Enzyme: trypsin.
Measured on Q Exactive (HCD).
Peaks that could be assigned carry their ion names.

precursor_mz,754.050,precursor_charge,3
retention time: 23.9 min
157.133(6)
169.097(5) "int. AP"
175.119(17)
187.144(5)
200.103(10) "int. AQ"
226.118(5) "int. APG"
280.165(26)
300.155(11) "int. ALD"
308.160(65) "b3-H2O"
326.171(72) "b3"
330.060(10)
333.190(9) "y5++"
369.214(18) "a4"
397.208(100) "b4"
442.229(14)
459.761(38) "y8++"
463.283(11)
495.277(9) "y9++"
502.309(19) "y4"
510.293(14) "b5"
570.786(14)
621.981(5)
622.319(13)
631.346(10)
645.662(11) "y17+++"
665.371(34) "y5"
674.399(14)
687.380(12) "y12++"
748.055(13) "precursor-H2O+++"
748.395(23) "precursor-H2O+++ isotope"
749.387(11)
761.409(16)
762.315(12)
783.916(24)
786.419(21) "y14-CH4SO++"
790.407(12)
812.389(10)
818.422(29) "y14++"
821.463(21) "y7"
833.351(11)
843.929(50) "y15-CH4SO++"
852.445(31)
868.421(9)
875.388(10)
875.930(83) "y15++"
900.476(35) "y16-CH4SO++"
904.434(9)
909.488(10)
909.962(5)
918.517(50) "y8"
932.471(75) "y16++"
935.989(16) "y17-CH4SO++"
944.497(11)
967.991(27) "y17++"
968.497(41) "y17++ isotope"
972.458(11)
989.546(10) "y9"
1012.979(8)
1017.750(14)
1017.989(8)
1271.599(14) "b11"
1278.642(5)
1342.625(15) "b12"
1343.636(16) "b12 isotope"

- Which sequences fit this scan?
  {"(pyro)-QTLALDDM(ox)LRDAPGVYAQRK": "confident"}